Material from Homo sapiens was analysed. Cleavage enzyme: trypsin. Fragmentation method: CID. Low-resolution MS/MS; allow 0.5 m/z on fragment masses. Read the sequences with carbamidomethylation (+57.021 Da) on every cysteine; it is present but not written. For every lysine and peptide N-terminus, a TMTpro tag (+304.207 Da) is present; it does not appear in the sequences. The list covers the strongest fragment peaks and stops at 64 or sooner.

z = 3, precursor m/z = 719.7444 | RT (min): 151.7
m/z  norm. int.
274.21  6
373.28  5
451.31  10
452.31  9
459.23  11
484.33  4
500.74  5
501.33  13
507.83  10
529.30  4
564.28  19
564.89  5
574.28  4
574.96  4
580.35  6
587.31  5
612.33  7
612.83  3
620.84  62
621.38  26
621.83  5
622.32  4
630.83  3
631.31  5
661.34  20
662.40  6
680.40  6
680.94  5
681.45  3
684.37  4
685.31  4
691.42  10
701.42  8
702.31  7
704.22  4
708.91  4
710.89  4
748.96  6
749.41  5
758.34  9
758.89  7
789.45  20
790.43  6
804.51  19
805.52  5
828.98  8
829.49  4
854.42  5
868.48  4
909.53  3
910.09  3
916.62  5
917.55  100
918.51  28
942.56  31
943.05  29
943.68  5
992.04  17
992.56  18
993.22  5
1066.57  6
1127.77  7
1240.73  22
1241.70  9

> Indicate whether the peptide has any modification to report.
Modifications to report: none.

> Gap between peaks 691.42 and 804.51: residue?
The spacing comes out at 113.09. That corresponds to leucine or isoleucine (L/I), residue mass 113.08.

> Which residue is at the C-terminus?
Residue: arginine (R).

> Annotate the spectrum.
y2: 274.21
y3: 373.28
y7++: 459.23
y4-NH3: 484.33
y4: 501.33
b7++: 564.28
y10++ or b8++: 620.84
y5: 661.34
y5 iso1: 662.40
b3: 691.42
b10++: 748.96
y6: 789.45
y6 iso1: 790.43
b4: 804.51
b4 iso1: 805.52
b11++: 828.98
b5 or y7: 917.55
b13++: 942.56
b14++: 992.04
b7: 1127.77
y10: 1240.73
y10 iso1: 1241.70

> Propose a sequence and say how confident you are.
WAELLPLLQQCQVVR, probability 99%

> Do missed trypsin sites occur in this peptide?
Missed sites: 0.

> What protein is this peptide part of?
Ribonuclease inhibitor (RNH1, P13489), residues 20 to 34.